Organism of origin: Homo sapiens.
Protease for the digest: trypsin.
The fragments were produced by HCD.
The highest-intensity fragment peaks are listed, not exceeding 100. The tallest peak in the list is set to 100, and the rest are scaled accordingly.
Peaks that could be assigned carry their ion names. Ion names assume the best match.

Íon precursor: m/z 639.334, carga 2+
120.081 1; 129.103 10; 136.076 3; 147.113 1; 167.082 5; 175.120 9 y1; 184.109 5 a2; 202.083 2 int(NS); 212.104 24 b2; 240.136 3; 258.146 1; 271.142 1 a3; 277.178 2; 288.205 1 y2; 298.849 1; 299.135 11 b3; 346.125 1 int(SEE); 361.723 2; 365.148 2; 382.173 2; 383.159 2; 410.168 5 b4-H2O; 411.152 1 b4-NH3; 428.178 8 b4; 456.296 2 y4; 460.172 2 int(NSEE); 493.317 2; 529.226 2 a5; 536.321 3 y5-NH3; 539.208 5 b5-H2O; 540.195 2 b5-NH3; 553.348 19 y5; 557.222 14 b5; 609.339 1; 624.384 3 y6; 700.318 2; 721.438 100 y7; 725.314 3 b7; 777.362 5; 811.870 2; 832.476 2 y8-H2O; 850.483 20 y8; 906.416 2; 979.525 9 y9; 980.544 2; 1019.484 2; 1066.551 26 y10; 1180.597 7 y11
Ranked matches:
  PNSEEPAPPALR - confident
PTMs: none | Molecular formula: C55H88N16O19 | Source protein: Inhibitory synaptic factor 2A (INSYN2A, Q6ZSG2) | Order taken from the database: P9-A10